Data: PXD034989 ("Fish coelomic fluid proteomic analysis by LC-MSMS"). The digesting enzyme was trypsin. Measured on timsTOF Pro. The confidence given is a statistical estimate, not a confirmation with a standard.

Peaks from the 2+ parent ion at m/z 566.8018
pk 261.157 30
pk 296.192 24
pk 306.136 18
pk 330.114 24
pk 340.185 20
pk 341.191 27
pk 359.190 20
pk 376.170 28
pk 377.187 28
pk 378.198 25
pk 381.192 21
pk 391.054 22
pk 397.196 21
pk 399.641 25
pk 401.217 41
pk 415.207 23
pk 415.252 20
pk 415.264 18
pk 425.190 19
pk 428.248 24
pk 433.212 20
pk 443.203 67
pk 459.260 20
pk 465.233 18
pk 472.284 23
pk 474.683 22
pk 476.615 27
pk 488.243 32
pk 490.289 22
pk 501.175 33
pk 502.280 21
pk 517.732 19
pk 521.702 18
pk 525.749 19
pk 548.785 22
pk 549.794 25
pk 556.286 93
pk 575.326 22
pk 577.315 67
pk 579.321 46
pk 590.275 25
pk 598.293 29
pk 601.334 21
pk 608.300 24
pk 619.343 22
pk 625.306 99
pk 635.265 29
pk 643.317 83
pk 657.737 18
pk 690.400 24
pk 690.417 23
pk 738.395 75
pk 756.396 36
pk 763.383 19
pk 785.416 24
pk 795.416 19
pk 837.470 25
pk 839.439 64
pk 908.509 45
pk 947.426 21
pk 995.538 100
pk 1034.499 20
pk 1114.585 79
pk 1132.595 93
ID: HSAFLSLTEK (high, 99%)
Chemical formula: C51H81N13O16
Calculated monoisotopic mass: 1131.5924 Da
Mass error: -3.0 ppm
Explained intensity: 47%
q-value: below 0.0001
Explained peaks: {"y4": 490.289, "y5": 577.315, "y6": 690.400, "y7": 837.470, "y8": 908.509, "y9": 995.538, "b4": 443.203, "b5": 556.286, "b6": 643.317, "b7": 756.396, "y3-H2O": 359.190, "b4-H2O": 425.190, "b6-H2O": 625.306, "b7-H2O": 738.395, "b8-H2O": 839.439, "a4": 415.207, "p": 1132.595, "internal FL": 261.157, "internal LSLT": 415.252}